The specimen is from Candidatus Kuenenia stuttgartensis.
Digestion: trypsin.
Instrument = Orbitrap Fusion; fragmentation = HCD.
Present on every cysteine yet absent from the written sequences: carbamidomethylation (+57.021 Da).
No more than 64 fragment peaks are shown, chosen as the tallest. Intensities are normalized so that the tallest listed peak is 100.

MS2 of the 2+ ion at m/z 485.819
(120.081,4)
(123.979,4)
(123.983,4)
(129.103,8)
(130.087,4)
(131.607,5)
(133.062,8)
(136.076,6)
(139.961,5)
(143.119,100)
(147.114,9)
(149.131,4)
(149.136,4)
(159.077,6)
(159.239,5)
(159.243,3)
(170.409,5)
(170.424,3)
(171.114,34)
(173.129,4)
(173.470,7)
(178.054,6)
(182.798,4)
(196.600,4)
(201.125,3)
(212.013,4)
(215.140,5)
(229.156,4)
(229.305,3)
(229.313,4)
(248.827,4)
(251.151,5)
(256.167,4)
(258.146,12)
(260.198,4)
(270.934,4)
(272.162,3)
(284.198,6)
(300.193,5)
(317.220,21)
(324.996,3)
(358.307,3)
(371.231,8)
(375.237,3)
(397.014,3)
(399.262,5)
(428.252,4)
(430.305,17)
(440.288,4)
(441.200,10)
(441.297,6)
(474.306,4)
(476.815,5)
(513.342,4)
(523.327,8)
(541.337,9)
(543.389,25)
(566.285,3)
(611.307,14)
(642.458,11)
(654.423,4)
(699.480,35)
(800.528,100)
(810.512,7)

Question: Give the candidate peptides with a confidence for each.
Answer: AVTGVLLGIK
Reliability: confident, 99%
Could also be: nothing close

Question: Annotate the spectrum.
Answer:
- y1-H2O, 129.103
- y1-NH3, 130.087
- a2, 143.119
- y1, 147.114
- internal-TG, 159.077
- b2, 171.114
- internal-VT-CO, 173.129
- internal-VT, 201.125
- internal-VTG, 258.146
- y2, 260.198
- b3, 272.162
- internal-LLG, 284.198
- y3-NH3, 300.193
- y3, 317.220
- internal-TGVL, 371.231
- b5, 428.252
- y4, 430.305
- y9-H2O(2+), 441.297
- prec-H2O(2+), 476.815
- a6, 513.342
- b6-H2O, 523.327
- b6, 541.337
- y5, 543.389
- y6, 642.458
- b7, 654.423
- y7, 699.480
- y8, 800.528

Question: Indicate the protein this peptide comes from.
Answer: Methylthioribose-1-phosphate isomerase (mtnA, A0A2C9CD35, Kuenenia stuttgartiensis), residues 58 to 67.

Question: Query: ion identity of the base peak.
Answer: The signal at m/z 800.528 is annotated y8: the last 8 residues (TGVLLGIK), charge 1+.

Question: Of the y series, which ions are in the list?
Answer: y1, y2, y3, y4, y5, y6, y7 and y8.

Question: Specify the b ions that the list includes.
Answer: b2, b3, b5, b6 and b7.